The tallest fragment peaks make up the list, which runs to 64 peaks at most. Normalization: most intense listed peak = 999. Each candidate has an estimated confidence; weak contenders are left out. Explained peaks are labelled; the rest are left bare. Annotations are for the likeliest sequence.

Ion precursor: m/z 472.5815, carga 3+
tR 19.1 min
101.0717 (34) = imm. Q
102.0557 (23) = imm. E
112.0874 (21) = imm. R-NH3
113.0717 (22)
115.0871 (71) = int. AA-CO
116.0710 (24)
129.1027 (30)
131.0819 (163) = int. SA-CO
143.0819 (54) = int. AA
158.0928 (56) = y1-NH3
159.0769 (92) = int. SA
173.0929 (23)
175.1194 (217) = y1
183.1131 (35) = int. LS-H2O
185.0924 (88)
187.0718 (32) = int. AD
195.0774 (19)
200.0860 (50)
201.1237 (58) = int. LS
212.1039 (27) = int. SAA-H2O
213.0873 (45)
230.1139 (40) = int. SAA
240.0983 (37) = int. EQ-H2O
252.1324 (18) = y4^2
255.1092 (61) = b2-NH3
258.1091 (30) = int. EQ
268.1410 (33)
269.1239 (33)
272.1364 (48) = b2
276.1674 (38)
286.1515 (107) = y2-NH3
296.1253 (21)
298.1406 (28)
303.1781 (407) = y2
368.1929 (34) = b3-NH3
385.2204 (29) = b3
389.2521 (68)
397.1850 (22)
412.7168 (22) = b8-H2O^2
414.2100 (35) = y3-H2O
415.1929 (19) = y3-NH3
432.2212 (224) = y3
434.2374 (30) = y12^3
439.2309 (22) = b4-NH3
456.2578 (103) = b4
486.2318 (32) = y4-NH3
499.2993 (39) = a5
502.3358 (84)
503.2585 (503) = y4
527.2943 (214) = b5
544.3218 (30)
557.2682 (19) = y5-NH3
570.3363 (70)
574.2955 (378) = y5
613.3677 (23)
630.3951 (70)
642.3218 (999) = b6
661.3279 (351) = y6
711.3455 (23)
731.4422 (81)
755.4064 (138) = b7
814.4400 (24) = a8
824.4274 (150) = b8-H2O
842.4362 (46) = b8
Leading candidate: DRLAADLSAAEQR - 99%
Modified residues: none | Formula: C57H98N20O22 | Calculated monoisotopic mass: 1414.7165 Da | Bond coverage: 12 of 12 | From protein: Putative Outer membrane protein, OmpA/MotB family (NITMOv2_0198, A0A0K2G6R5) | Order taken from the database: none

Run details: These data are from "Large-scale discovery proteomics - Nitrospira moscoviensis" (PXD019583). Derived from Nitrospira moscoviensis. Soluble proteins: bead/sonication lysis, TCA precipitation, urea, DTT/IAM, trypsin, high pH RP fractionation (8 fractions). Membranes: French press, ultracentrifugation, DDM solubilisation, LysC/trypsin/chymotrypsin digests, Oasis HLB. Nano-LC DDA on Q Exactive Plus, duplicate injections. Sample conditions: strain: M-1; genome: NZ_CP011801.1; material: cells; medium: NOB mineral salts medium with nitrite; setting: membrane bioreactor, steady state; extract: membrane protein fraction (DDM solubilised). For digestion, trypsin was used.